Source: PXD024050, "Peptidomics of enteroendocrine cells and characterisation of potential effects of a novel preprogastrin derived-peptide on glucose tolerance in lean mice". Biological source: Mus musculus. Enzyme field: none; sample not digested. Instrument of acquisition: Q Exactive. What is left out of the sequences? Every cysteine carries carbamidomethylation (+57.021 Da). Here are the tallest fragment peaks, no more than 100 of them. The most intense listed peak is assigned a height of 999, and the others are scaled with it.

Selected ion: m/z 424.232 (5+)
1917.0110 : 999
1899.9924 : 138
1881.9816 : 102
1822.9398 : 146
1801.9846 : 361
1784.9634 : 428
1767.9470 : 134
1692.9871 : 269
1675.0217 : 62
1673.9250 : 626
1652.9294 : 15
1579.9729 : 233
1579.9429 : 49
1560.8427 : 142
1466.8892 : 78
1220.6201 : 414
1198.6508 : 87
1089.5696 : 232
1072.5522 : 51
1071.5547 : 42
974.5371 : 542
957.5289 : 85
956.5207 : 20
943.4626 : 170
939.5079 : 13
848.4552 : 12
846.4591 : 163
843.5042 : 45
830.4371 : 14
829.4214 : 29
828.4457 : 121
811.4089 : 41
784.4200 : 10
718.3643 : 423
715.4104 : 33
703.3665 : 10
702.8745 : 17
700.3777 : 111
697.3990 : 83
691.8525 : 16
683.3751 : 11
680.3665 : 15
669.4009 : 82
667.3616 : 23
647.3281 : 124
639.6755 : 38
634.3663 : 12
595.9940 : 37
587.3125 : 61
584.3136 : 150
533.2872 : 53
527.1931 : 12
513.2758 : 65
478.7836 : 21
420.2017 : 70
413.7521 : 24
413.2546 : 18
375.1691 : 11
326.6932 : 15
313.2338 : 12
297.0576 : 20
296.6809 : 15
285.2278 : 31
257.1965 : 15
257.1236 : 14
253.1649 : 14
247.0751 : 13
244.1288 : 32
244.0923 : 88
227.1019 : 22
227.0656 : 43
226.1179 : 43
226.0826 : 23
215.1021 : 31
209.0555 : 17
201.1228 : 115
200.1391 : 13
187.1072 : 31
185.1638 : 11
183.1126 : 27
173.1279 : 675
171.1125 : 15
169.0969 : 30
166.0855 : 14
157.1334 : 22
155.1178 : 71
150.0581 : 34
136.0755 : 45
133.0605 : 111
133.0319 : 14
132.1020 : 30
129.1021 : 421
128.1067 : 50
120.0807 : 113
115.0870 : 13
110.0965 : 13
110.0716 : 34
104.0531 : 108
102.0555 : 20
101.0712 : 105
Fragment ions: 101.0712 = Q immonium, 104.0531 = M immonium, 150.0581 = y1, 173.1279 = a2, 183.1126 = b2-H2O, 187.1072 = int. VD-CO, 200.1391 = int. KA, 201.1228 = b2, 215.1021 = int. VD, 244.0923 = int. DQ, 244.1288 = int. DK, 247.0751 = y2-NH3, 257.1965 = int. KK, 375.1691 = int. MDK, 420.2017 = y3, 513.2758 = int. DQIR, 533.2872 = y4, 639.6755 = y16^3, 647.3281 = y5, 667.3616 = y11^2, 702.8745 = y12^2, 718.3643 = y6, 846.4591 = y7, 957.5289 = y8-NH3, 1072.5522 = y9-NH3, 1220.6201 = y10, 1560.8427 = y13, 1673.9250 = y14, 1784.9634 = y15-NH3, 1801.9846 = y15, 1899.9924 = y16-NH3, 1917.0110 = y16
Suggested sequence: TVDQIRAIMDKKANIRNM
Chance of being right: 99%
PTMs: none
Elemental formula: C88H157N29O27S2
Calculated monoisotopic mass: 2116.1245 Da
Matched intensity: 55%
Bond coverage: 13 of 17
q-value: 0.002
Taxon: Mus musculus
Order not shown by the fragments: T1-V2, M9-K11, R16-N17